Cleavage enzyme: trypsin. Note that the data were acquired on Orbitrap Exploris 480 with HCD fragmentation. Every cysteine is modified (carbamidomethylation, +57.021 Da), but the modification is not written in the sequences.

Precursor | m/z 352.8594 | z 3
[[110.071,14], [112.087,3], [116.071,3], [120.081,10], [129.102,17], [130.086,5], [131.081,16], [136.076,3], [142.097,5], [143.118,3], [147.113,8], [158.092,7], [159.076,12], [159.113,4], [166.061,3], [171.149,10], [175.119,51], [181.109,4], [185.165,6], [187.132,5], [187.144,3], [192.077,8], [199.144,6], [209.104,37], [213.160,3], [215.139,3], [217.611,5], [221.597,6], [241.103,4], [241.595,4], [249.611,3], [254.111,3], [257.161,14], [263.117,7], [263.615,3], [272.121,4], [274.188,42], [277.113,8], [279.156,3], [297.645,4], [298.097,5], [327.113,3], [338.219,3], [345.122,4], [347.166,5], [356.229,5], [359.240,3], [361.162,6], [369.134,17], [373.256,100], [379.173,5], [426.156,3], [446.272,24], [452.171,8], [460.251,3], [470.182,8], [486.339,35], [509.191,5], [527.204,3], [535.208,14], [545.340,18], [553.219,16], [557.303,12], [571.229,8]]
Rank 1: AHCTTIVVR (prob. 99%)
Chemical formula: C44H77N15O13S
Explained intensity: 62%
Bond coverage: 7 of 8
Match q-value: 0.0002
Cleavage: one end was not made by the enzyme
Annotation: imm(H) 110.071 | imm(R-NH3) 112.087 | y1-NH3 158.092 | VV-CO internal 171.149 | y1 175.119 | a2 181.109 | IV-CO internal 185.165 | y3²⁺ 187.132 | TI-CO internal 187.144 | VV internal 199.144 | b2 209.104 | IV internal 213.160 | TI internal 215.139 | y2-NH3 257.161 | y2 274.188 | b5-H2O²⁺ 277.113 | HC internal 298.097 | y3-NH3 356.229 | b3 369.134 | y3 373.256 | b4-H2O 452.171 | b4 470.182 | y4 486.339 | b5-H2O 553.219 | b5 571.229